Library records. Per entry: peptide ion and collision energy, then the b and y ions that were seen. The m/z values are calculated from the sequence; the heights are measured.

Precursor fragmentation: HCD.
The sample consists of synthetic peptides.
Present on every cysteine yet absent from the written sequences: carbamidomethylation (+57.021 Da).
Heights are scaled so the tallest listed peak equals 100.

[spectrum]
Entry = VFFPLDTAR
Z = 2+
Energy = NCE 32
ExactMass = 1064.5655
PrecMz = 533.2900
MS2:
175.1190; 3 [y1] | 247.1441; 40 [b2] |
336.6874; 38 [y6^2] | 347.2037; 10 [y3] |
394.2125; 2 [b3] | 410.2216; 14 [y7^2] |
462.2307; 10 [y4] | 575.3148; 14 [y5] |
672.3675; 100 [y6] | 819.4359; 46 [y7] |
820.4240; 15 [b7] | 966.5043; 6 [y8]

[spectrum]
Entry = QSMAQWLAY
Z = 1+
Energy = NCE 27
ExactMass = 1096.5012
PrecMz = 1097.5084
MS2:
216.0979; 16 [b2] | 253.1183; 6 [y2] |
347.1384; 26 [b3] | 366.2024; 4 [y3] |
418.1755; 92 [b4] | 546.2341; 74 [b5] |
552.2817; 20 [y4] | 680.3402; 14 [y5] |
732.3134; 92 [b6] | 751.3774; 4 [y6] |
845.3975; 100 [b7] | 916.4346; 68 [b8]

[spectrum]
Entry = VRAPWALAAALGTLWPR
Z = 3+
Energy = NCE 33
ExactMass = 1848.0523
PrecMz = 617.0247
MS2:
175.1190; 6 [y1] | 272.1717; 22 [y2] |
341.1952; 5 [b6^2] | 397.7372; 34 [b7^2] |
433.2558; 45 [b8^2] | 458.2510; 25 [y3] |
468.7743; 28 [b9^2] | 504.2929; 8 [b10^2] |
571.3351; 13 [y4] | 610.3460; 6 [b5] |
672.3828; 18 [y5] | 681.3831; 40 [b6] |
729.4042; 100 [y6] | 794.4672; 26 [b7] |
842.4883; 31 [y7] | 865.5043; 20 [b8] |
913.5254; 21 [y8] | 936.5414; 16 [b9] |
984.5625; 16 [y9] | 1007.5785; 36 [b10] |
1055.5996; 8 [y10]

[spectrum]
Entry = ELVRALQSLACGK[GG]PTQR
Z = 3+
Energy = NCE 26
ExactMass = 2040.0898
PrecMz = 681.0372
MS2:
175.1190; 10 [y1] | 303.1775; 4 [y2] |
372.2116; 8 [y5^2] | 400.7223; 11 [y6^2] |
405.7452; 6 [b7^2] | 449.2613; 19 [b8^2] |
480.7376; 33 [y7^2] | 501.2780; 100 [y4] |
505.8033; 5 [b9^2] | 516.2562; 25 [y8^2] |
541.3218; 9 [b10^2] | 572.7982; 8 [y9^2] |
616.3142; 6 [y10^2] | 621.3372; 5 [b11^2] |
682.4246; 7 [b6] | 743.4158; 11 [y5] |
770.9169; 26 [b13^2] | 800.4373; 48 [y6] |
810.4832; 15 [b7] | 850.4547; 7 [y14^2] |
897.5153; 32 [b8] | 960.4680; 54 [y7] |
1010.5993; 26 [b9] | 1031.5051; 43 [y8] |
1081.6365; 38 [b10] | 1231.6212; 6 [y10] |
1241.6671; 9 [b11] | 1298.6885; 7 [b12]

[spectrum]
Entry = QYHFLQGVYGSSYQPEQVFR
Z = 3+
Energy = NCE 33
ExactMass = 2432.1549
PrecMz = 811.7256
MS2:
175.1190; 8 [y1] | 292.1292; 6 [b2] |
322.1874; 7 [y2] | 388.2085; 10 [y6^2] |
421.2558; 6 [y3] | 429.1881; 9 [b3] |
437.7140; 3 [b7^2] | 487.2481; 4 [b8^2] |
549.3143; 13 [y4] | 576.2565; 6 [b4] |
678.3569; 6 [y5] | 689.3406; 8 [b5] |
775.4097; 100 [y6] | 817.3992; 7 [b6] |
874.4206; 14 [b7] | 903.4683; 21 [y7] |
929.4601; 1 [y16^2] | 973.4890; 20 [b8] |
1066.5316; 14 [y8] | 1136.5524; 6 [b9] |
1153.5636; 7 [y9] | 1193.5739; 1 [b10] |
1240.5957; 3 [y10] | 1280.6058; 1 [b11] |
1297.6172; 7 [y11] | 1460.6804; 3 [y12]